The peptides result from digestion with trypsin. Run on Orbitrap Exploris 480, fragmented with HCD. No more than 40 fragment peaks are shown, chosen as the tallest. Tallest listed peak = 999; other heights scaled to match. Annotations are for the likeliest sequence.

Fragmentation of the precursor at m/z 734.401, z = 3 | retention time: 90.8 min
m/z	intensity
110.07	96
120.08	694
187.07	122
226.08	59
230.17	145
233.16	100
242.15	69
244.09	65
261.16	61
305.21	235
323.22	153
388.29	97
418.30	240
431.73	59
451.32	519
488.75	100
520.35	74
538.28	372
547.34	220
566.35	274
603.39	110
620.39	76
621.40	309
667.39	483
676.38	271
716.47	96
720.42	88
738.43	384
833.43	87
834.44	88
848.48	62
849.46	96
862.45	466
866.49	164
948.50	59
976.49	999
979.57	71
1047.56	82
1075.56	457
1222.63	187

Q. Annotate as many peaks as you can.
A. 120.08 immonium F; 187.07 Q[Deamidated]G internal; 226.08 EN-H2O internal; 233.16 FL-CO internal; 242.15 LQ internal; 244.09 EN internal; 261.16 FL internal; 305.21 whole tag; 418.30 b1; 451.32 y1; 547.34 b2; 566.35 y2; 667.39 y3; 676.38 b3; 720.42 y4-H2O; 738.43 y4; 848.48 y5-H2O; 849.46 y5-NH3; 862.45 b5; 866.49 y5; 948.50 a6; 976.49 b6; 979.57 y6; 1047.56 a7; 1075.56 b7; 1222.63 b8

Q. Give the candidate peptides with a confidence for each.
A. [TMTpro]-LEQ[Deamidated]GENVFLQATDK[TMTpro]
Confidence: 0.99
Not ruled out: none

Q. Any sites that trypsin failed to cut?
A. Missed cleavages: none.

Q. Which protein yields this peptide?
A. Complement C1q subcomponent subunit B (C1QB, P02746), residues 216 to 229.